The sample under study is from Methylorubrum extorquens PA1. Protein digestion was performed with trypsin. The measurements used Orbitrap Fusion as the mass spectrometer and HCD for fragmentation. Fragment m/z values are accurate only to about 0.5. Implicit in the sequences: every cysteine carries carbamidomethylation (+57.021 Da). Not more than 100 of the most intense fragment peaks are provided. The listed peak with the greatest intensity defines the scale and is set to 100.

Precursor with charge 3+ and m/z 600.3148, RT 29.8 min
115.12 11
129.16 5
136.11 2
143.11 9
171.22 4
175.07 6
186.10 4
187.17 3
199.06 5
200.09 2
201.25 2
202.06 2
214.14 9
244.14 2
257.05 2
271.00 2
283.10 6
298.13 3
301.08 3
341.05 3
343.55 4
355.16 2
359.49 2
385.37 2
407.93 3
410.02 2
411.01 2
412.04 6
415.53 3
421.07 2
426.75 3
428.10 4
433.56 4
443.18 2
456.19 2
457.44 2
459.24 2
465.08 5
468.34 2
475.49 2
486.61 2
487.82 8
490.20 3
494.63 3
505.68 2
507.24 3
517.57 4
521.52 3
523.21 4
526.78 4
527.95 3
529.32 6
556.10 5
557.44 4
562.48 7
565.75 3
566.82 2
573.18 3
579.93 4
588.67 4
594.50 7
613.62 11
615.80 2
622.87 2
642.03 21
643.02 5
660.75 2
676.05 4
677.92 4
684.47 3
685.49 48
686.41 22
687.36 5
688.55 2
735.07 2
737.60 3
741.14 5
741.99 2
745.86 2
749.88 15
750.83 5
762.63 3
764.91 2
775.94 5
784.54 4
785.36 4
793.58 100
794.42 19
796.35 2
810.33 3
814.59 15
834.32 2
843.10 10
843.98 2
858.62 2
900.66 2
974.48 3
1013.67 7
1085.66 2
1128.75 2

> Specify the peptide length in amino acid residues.
17 residues long.

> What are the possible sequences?
(+43.01)-AVSESGPDAKKPTALER
Est. probability: 85%

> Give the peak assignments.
[(115.12, "b1"), (175.07, "y1"), (186.10, "a2"), (214.14, "b2"), (301.08, "b3"), (613.62, "y11(2+)"), (642.03, "y12(2+)"), (685.49, "y13(2+)"), (686.41, "y6"), (687.36, "y6 iso1"), (749.88, "y14(2+)"), (793.58, "y15(2+)"), (814.59, "y7"), (843.10, "y16(2+)"), (1013.67, "y9")]

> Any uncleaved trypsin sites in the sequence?
The chain stayed uncut after K10, which makes 1.